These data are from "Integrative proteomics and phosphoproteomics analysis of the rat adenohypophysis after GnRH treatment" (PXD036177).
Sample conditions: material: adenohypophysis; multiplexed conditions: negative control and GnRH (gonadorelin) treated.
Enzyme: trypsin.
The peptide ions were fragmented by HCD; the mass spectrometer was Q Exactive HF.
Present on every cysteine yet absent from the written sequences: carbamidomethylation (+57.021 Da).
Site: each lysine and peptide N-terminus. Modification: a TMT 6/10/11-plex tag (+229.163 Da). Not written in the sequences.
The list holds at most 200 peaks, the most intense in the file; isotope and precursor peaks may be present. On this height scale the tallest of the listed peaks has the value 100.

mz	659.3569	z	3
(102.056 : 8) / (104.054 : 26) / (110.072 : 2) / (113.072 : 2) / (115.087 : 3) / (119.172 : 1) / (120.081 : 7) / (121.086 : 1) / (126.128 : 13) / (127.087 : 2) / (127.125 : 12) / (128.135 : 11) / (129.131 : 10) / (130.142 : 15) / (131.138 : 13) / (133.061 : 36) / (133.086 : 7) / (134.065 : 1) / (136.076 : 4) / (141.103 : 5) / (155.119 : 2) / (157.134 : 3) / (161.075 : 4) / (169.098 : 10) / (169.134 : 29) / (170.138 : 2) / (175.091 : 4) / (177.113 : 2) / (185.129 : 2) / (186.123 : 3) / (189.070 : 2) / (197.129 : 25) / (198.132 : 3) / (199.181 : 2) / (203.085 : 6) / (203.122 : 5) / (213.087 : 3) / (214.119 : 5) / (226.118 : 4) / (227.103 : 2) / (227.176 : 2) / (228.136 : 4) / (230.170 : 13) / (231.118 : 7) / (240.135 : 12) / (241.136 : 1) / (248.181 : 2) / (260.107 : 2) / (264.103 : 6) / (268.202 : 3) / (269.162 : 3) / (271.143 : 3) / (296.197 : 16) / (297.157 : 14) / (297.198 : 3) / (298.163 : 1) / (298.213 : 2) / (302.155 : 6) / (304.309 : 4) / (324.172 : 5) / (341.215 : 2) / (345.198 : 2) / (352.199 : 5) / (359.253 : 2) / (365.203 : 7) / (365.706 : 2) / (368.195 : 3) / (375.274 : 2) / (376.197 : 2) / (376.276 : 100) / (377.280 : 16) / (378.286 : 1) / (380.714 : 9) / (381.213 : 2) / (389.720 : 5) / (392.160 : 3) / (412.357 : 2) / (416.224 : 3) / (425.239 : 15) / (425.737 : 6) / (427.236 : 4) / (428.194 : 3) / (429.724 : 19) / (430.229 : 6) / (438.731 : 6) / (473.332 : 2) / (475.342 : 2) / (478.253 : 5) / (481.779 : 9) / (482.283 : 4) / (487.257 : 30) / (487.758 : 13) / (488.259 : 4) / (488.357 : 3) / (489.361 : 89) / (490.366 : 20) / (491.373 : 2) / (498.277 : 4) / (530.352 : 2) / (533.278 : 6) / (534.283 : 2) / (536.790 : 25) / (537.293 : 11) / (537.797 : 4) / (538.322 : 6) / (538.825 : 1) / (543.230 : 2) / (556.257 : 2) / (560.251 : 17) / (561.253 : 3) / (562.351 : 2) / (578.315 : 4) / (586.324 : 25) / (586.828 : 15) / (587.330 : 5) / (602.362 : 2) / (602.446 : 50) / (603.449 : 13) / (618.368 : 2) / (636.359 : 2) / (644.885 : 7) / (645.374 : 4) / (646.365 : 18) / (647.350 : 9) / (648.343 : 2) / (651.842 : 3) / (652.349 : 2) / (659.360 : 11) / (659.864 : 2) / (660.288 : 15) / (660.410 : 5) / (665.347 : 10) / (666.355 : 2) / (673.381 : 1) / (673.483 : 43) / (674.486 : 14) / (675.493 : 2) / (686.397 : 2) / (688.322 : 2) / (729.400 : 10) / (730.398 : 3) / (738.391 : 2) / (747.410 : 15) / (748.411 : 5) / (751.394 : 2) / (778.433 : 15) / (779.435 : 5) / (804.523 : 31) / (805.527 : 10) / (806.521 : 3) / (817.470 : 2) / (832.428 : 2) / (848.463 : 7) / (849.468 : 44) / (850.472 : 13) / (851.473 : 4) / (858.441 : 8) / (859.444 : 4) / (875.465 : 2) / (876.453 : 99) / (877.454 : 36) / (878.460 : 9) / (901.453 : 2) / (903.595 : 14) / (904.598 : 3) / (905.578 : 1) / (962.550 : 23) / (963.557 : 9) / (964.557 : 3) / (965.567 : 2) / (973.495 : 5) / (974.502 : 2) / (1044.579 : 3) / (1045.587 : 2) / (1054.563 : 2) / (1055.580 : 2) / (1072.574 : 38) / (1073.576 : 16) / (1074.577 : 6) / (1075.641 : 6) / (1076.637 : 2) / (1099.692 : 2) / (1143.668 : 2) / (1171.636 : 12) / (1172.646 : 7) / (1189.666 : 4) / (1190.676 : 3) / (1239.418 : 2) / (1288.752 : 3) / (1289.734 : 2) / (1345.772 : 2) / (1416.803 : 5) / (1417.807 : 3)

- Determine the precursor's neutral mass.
  1975.049 Da, found by subtracting 1.00728 from the m/z and multiplying the difference by 3.

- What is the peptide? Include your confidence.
  SNFSLAILNVGAPAAGMN, secure

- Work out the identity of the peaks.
  * 133.06 = y_1
* 264.10 = y_2
* 392.16 = y_4
* 560.25 = y_6
* 578.32 = b_3
* 665.35 = b_4
* 778.43 = b_5
* 849.47 = b_6
* 962.55 = b_7
* 1075.64 = b_8
* 1288.75 = b_10
* 1345.77 = b_11
* 1416.80 = b_12
* 543.23 = y_6-NH3
* 659.36 = p^3
* 104.05 = immonium M
* 120.08 = immonium F
* 230.17 = intact tag
* 126.13 = reporter ion
* 127.13 = reporter ion
* 128.14 = reporter ion
* 129.13 = reporter ion
* 130.14 = reporter ion
* 131.14 = reporter ion
* 121.09 = immonium F isotope
* 134.07 = y_1 isotope
* 561.25 = y_6 isotope
* 666.36 = b_4 isotope
* 779.44 = b_5 isotope
* 850.47 = b_6 isotope
* 851.47 = b_6 2nd isotope
* 963.56 = b_7 isotope
* 964.56 = b_7 2nd isotope
* 965.57 = b_7 3rd isotope
* 1076.64 = b_8 isotope
* 1417.81 = b_12 isotope

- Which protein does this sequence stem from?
  ATP-dependent 6-phosphofructokinase, liver type (Pfkl, P30835), residues 398 to 415.

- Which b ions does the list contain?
  b3, b4, b5, b6, b7, b8, b10, b11 and b12.